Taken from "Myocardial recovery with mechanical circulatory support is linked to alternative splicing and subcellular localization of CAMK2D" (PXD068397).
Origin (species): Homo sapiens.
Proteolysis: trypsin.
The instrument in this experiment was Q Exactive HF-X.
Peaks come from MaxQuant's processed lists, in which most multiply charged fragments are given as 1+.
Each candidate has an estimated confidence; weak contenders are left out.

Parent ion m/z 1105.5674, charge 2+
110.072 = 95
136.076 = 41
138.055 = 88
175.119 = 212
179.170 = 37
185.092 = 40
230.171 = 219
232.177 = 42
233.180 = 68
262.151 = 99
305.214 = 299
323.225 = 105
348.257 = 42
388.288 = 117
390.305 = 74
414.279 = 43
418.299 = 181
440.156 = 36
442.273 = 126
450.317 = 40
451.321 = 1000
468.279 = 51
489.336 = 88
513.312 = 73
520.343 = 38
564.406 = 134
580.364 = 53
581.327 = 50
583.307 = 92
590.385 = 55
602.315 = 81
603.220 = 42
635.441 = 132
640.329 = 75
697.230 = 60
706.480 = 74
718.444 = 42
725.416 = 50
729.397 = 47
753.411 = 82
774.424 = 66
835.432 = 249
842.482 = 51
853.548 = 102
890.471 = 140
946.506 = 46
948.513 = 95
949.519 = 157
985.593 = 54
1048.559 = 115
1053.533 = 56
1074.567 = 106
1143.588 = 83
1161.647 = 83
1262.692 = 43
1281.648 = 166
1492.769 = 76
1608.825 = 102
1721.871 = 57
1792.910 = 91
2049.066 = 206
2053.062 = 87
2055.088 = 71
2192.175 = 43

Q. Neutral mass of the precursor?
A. The expression (m/z − 1.00728) × 2 evaluates to 2209.120 Da.

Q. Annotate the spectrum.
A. {"imm(H)": 110.072, "imm(Y)": 136.076, "intact tag": 305.214, "y1": 451.321, "b1": 468.279, "b2": 583.307, "y2": 602.315, "b3": 640.329, "a4": 725.416, "b4": 753.411, "b5": 890.471, "b6": 1053.533, "b8": 1281.648, "b11": 1608.825}

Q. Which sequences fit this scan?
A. (+304.21)-YDGIHYLDIVDC(+47.98)K(+304.21), probability 90%